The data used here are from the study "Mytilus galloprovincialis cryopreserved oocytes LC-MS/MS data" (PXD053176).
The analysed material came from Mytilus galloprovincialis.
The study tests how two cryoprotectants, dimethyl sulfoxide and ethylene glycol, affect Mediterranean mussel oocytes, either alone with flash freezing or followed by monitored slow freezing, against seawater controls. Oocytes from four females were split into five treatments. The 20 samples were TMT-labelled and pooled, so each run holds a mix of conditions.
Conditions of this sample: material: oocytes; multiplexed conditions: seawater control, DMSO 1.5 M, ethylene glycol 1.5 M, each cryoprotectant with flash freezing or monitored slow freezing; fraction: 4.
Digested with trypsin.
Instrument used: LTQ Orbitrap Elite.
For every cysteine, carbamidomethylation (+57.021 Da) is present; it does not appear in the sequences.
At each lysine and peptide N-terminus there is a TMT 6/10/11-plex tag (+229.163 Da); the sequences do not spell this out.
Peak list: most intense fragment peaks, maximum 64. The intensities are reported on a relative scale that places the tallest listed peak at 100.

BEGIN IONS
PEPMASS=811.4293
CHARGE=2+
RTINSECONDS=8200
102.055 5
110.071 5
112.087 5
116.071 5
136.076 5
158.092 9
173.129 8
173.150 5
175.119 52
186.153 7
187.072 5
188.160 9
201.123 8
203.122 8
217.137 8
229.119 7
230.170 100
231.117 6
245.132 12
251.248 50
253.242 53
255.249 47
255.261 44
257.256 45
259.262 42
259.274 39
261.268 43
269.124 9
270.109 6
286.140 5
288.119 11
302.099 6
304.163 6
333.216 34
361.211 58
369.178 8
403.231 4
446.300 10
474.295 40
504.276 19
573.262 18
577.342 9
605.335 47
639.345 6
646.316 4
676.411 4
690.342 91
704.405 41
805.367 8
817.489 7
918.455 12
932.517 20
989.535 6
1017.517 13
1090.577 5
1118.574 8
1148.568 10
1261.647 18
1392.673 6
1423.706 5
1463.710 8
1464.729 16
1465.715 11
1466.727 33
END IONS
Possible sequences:
* MIMVLDGETVER (confident, 99%)
PTMs: only the fixed ones
Molecular formula: C66[13C]4H121N16[15N]O22S2
Theoretical neutral mass: 1620.8418 Da
Mass error: +1.4 ppm
Matched intensity: 58%
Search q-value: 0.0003
From protein: Complex I-49kD (MGAL_10B067506, A0A8B6F6I0)
Location: 103-114
Observed mass: 1620.844 Da
Order not shown by the fragments: none
Fragment assignments: immonium E at 102.055 | immonium R-NH3 at 112.087 | y1-NH3+ at 158.092 | int. TV-CO at 173.129 | y1+ at 175.119 | int. GE at 187.072 | int. TV at 201.123 | int. MV-CO at 203.122 | int. IM-CO at 217.137 | int. LD at 229.119 | whole tag at 230.170 | int. MV at 231.117 | int. IM at 245.132 | int. GET-H2O at 270.109 | int. LDG at 286.140 | int. GET at 288.119 | int. DGE at 302.099 | y2+ at 304.163 | a1+ at 333.216 | b1+ at 361.211 | y3+ at 403.231 | a2+ at 446.300 | b2+ at 474.295 | y4+ at 504.276 | a3+ at 577.342 | b3+ at 605.335 | a4+ at 676.411 | y6+ at 690.342 | b4+ at 704.405 | y7+ at 805.367 | b5+ at 817.489 | y8+ at 918.455 | b6+ at 932.517 | b7+ at 989.535 | y9+ at 1017.517 | a8+ at 1090.577 | b8+ at 1118.574 | y10+ at 1148.568 | y11+ at 1261.647